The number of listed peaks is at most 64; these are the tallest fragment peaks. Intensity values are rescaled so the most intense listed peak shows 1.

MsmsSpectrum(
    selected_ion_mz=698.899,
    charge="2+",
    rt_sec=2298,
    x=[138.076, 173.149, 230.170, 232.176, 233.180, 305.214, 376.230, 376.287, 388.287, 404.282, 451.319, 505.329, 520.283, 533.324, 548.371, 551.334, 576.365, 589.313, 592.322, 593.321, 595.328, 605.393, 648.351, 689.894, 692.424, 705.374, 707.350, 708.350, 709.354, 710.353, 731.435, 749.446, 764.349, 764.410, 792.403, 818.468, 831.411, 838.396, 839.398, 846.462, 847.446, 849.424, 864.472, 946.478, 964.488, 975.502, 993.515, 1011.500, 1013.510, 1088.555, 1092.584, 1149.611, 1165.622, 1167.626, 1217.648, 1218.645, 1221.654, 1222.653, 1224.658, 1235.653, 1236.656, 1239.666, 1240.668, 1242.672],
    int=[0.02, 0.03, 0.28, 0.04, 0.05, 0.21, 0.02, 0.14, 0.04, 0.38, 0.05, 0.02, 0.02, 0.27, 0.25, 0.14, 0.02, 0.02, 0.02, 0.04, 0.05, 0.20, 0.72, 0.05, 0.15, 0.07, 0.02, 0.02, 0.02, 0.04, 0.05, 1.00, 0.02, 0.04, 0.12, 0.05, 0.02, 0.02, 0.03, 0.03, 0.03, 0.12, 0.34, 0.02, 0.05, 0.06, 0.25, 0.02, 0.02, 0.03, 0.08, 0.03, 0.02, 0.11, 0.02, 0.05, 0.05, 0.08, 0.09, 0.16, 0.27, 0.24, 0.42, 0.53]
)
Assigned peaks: 451.319 -> y1, 548.371 -> y2, 605.393 -> y3, 692.424 -> y4, 749.446 -> y5, 864.472 -> y6, 993.515 -> y7, 404.282 -> b1, 533.324 -> b2, 648.351 -> b3, 705.374 -> b4, 792.403 -> b5, 849.424 -> b6, 946.478 -> b7, 731.435 -> y5-H2O, 846.462 -> y6-H2O, 847.446 -> y6-NH3, 975.502 -> y7-H2O, 831.411 -> b6-H2O, 376.287 -> a1, 505.329 -> a2, 764.410 -> a5, 689.894 -> parent-H2O^2+, 305.214 -> cleaved tag
Leading candidate: (tmtpro)-VEN(deam)GSGPK(tmtpro)
Reliability: very high
Theoretical neutral mass: 1395.7855 Da; Explained intensity: 58%; Bond coverage: 7 of 7; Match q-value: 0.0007; Observed mass: 1395.783 Da; Stretches of unproven order: none

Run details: The origin of the sample is Homo sapiens. Protease: trypsin. Instrument and fragmentation method: Orbitrap Exploris 480, HCD.